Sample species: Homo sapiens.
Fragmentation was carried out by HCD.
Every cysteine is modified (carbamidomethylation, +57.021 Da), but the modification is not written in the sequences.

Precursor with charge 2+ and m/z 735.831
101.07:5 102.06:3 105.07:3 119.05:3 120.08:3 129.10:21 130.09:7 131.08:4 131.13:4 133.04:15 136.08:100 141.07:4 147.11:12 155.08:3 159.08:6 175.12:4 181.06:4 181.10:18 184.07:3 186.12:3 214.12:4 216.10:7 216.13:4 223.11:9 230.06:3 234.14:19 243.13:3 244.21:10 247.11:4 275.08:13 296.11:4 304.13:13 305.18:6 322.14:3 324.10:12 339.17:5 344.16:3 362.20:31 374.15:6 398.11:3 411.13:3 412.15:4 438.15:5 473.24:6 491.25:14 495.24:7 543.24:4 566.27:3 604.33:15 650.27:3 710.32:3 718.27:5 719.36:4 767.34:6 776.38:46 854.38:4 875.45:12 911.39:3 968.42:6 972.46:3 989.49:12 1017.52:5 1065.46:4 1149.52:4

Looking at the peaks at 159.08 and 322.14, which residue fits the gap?
The interval measures 163.06 and matches tyrosine (Y), residue mass 163.06.

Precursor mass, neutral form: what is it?
1469.647 Da, obtained as 2 × (m/z − 1.00728).

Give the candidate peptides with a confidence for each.
ASYCNVGDIEGASK 99%

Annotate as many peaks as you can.
147.11 → y1
234.14 → y2
305.18 → y3
362.20 → y4
491.25 → y5
604.33 → y6
719.36 → y7
776.38 → y8
875.45 → y9
989.49 → y10
1149.52 → y11
159.08 → b2
322.14 → b3
129.10 → y1-H2O
130.09 → y1-NH3
216.13 → y2-H2O
473.24 → y5-H2O
972.46 → y10-NH3
141.07 → b2-H2O
304.13 → b3-H2O
131.08 → a2
186.12 → NV-CO internal
214.12 → NV internal
216.10 → GAS internal
243.13 → IE internal
275.08 → CN internal
296.11 → YC-CO internal
324.10 → YC internal
374.15 → CNV internal
411.13 → SYC internal
438.15 → YCN internal
102.06 → immonium E
133.04 → immonium C(cam)
136.08 → immonium Y

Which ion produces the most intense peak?
m/z 136.08 is labelled immonium Y, which refers to the immonium ion of tyrosine.

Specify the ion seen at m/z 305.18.
m/z 305.18 represents y3, namely the last 3 residues (ASK), charge 1+.

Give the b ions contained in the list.
b2 and b3.